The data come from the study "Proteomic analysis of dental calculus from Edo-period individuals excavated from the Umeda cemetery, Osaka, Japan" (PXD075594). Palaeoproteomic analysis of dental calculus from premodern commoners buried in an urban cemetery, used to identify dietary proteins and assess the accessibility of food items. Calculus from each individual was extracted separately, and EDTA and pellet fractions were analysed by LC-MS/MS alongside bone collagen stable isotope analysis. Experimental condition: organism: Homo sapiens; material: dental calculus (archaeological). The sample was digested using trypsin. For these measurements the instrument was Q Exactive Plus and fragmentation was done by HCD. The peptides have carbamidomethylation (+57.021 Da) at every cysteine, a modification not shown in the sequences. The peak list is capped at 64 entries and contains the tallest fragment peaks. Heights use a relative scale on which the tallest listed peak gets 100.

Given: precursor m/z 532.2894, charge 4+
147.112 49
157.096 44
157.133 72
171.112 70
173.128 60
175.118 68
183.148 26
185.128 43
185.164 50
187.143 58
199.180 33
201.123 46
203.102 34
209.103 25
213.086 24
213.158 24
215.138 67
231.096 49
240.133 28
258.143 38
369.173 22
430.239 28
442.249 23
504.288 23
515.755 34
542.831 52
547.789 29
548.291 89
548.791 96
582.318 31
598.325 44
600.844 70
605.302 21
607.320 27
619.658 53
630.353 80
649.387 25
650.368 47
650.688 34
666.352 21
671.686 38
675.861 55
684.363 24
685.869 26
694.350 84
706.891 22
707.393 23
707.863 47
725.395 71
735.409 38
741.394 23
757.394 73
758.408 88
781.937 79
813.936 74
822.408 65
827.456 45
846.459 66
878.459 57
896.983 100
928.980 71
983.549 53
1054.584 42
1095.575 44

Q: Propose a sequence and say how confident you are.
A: IGVTELVLRDAHQSLM[+15.9949]ATR - 99%

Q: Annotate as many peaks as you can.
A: 171.112 b(2), 175.118 y(1), 240.133 internal GVT-H2O, 258.143 internal GVT, 430.239 y(4)-CH4SO, 515.755 y(9)(2+), 607.320 y(5), 619.658 y(16)(3+), 630.353 y(6)-CH4SO, 671.686 y(18)(3+), 675.861 y(12)-CH4SO(2+), 694.350 y(6), 707.863 y(12)(2+), 725.395 y(13)-CH4SO(2+), 757.394 y(13)(2+), 758.408 y(7)-CH4SO, 781.937 y(14)-CH4SO(2+), 813.936 y(14)(2+), 822.408 y(7), 846.459 y(15)-CH4SO(2+), 878.459 y(15)(2+), 896.983 y(16)-CH4SO(2+), 928.980 y(16)(2+)

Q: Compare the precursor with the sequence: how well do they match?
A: m/z calculated: 532.2901. Resulting error: -1.4 ppm.